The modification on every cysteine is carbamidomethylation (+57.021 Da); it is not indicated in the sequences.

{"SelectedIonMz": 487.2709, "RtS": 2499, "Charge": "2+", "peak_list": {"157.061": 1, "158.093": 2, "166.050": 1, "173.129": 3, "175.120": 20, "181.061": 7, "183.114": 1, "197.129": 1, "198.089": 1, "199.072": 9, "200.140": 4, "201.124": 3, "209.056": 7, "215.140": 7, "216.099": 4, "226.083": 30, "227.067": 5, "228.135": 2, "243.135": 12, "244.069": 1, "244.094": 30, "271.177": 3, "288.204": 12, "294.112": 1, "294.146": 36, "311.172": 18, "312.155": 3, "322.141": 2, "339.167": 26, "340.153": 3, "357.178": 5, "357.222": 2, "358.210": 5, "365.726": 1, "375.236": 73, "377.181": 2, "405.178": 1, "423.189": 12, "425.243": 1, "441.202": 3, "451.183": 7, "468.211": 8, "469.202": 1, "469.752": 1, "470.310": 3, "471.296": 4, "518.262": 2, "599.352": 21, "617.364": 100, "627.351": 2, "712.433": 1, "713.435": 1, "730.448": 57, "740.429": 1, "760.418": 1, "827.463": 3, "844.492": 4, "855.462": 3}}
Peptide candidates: {"ENLELSLR": "almost certain, 99%"}
Modifications: none
Error: +3.3 ppm
Intensity explained: 78%
Measured neutral mass: 972.527 Da
Order not shown by the fragments: E4-L5
Peaks accounted for: 175.120 y1, 288.204 y2, 375.236 y3, 617.364 y5, 730.448 y6, 365.726 y6++, 844.492 y7, 244.094 b2, 357.178 b3, 158.093 y1-NH3, 271.177 y2-NH3, 357.222 y3-H2O, 358.210 y3-NH3, 470.310 y4-H2O, 471.296 y4-NH3, 599.352 y5-H2O, 712.433 y6-H2O, 827.463 y7-NH3, 226.083 b2-H2O, 227.067 b2-NH3, 339.167 b3-H2O, 340.153 b3-NH3, 468.211 b4-H2O, 216.099 a2, 173.129 internal LS-CO, 183.114 internal LS-H2O, 200.140 internal NL-CO, 201.124 internal LS, 215.140 internal LE-CO, 228.135 internal NL, 243.135 internal LE

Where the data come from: Material from Homo sapiens was analysed. Proteolysis: trypsin. The technique used to fragment the peptides was HCD.